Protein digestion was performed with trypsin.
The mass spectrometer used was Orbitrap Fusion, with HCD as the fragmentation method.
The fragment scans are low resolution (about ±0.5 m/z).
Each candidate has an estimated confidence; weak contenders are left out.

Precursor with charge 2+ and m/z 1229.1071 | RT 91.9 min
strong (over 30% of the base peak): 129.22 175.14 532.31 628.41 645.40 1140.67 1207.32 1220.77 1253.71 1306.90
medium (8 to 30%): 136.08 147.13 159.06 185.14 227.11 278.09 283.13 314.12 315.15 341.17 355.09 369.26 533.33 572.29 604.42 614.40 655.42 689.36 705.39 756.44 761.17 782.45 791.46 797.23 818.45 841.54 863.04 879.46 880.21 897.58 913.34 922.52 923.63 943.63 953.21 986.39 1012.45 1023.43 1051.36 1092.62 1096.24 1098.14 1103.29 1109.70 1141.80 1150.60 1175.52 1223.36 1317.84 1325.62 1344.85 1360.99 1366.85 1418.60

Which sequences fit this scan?
YFQNFGYGNIIQDDHIPFLR
Assignment confidence: 99%
Next best: none in contention

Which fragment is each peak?
175.14 y1 | 283.13 a2 | 532.31 y4 | 533.33 y4 13C | 628.41 y5-NH3 | 645.40 y5 | 782.45 y6 | 879.46 y7-H2O or y15 2+ | 897.58 y7 | 953.21 y16 2+ | 1012.45 y8 | 1140.67 y9 | 1141.80 y9 13C | 1253.71 y10 | 1366.85 y11

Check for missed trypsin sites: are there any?
Missed cleavages: none.

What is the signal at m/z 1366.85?
Peak at m/z 1366.85, assigned y11: the last 11 residues (IIQDDHIPFLR), charge 1+.

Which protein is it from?
Glutaminyl-peptide cyclotransferase (Qpct, Q9CYK2), residues 294 to 313.

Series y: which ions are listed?
y1, y4, y5, y6, y7, y8, y9, y10, y11 and y16.